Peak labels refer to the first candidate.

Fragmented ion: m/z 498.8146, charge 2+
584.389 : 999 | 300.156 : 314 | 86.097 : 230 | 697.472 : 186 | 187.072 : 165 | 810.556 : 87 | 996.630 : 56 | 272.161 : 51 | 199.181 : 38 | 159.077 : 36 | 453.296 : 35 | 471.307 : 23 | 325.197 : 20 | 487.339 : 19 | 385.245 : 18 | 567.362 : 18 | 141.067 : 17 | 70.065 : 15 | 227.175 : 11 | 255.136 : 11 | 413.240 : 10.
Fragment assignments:
70.065	immonium P
86.097	immonium L/I
159.077	a2
187.072	b2
199.181	int LL-28
227.175	int LL
272.161	a3
300.156	b3
325.197	int PAR
385.245	a4
413.240	b4
453.296	int PARK
487.339	y4
567.362	y5-17
584.389	y5
697.472	y6
810.556	y7
ID: GELLPARKI - 99%
Chemical formula: C45H81N13O12; Calculated mass: 995.6128 Da; Mass error: +1.9 ppm; Intensity explained: 95%; Bonds covered: 4 of 8; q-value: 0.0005; Neutral mass: 995.615 Da

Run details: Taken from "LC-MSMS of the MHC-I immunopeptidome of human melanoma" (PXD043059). Derived from Homo sapiens. The experiment did not involve protease digestion of the sample. For these measurements the instrument was orbitrap.